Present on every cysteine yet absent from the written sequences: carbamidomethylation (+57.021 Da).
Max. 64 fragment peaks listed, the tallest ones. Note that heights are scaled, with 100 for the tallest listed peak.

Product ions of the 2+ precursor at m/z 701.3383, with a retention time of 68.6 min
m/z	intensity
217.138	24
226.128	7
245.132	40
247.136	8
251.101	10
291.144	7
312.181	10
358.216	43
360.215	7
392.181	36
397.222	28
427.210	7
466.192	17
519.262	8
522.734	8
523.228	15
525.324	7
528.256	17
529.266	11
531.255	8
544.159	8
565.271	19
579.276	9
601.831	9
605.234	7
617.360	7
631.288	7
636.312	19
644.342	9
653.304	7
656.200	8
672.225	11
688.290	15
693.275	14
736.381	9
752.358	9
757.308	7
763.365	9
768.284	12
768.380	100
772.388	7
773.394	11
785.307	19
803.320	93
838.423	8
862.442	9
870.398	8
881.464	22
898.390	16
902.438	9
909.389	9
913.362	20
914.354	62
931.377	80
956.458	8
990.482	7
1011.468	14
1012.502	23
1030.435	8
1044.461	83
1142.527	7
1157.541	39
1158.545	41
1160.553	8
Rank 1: LMLLQDCMHLQ (0.99)
Calculated monoisotopic mass: 1400.6614 Da | Error: +0.4 ppm | Share of listed intensity explained: 53% | Cleavage: one end was not made by the enzyme
Peak identities:
217.138	24	a2
226.128	7	none
245.132	40	b2
247.136	8	none
251.101	10	none
291.144	7	none
312.181	10	none
358.216	43	b3
360.215	7	none
392.181	36	none
397.222	28	y3
427.210	7	none
466.192	17	y7++
519.262	8	none
522.734	8	y8++
523.228	15	none
525.324	7	none
528.256	17	y4
529.266	11	none
531.255	8	none
544.159	8	none
565.271	19	none
579.276	9	y9++
601.831	9	none
605.234	7	none
617.360	7	none
631.288	7	none
636.312	19	none
644.342	9	none
653.304	7	none
656.200	8	none
672.225	11	none
688.290	15	y5
693.275	14	none
736.381	9	none
752.358	9	none
757.308	7	none
763.365	9	none
768.284	12	none
768.380	100	none
772.388	7	none
773.394	11	none
785.307	19	y6-H2O
803.320	93	y6
838.423	8	none
862.442	9	none
870.398	8	none
881.464	22	none
898.390	16	none
902.438	9	none
909.389	9	none
913.362	20	y7-H2O
914.354	62	y7-NH3
931.377	80	y7
956.458	8	none
990.482	7	none
1011.468	14	none
1012.502	23	none
1030.435	8	none
1044.461	83	y8
1142.527	7	b9
1157.541	39	y9
1158.545	41	y9 M+1
1160.553	8	none

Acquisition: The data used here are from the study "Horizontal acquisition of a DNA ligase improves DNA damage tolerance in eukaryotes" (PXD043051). Species: Adineta vaga. Sample details: material: whole animal soluble protein extract. enzyme=trypsin. The measurements were made on timsTOF Pro.